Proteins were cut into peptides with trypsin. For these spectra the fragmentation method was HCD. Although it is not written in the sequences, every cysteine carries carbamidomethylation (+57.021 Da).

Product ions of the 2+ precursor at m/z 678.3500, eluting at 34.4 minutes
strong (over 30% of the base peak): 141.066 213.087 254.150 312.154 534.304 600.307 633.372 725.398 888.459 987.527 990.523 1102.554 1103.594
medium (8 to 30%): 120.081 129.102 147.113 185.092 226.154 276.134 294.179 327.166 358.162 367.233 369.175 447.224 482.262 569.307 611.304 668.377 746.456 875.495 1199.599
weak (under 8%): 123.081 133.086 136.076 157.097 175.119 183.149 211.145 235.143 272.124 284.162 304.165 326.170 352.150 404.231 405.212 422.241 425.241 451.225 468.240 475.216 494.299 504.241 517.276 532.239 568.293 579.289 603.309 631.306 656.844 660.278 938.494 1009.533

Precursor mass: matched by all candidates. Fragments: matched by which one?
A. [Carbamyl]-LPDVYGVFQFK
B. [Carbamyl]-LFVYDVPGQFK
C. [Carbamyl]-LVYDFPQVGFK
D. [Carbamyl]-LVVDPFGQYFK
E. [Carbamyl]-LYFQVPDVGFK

Choice A, [Carbamyl]-LPDVYGVFQFK.

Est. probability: 99%
What each peak is: y7 888.46, internal-PD 213.09, y6 725.40, b2 254.15, internal-PDV 312.15, y10++ 600.31, y9 1102.55, y8 987.53, y4 569.31, a2 226.15, y2 294.18, a1 129.10, y10 1199.60, internal-PD-CO 185.09, Imm-F 120.08, y5 668.38, internal-FQ 276.13, y1 147.11, b3 369.18, y3 422.24, y3-NH3 405.21, internal-PDVYG 532.24, b5 631.31, b1 157.10, internal-PDVY 475.22, a5 603.31, Imm-Y 136.08, y3-H2O 404.23, internal-GVF 304.17, b4 468.24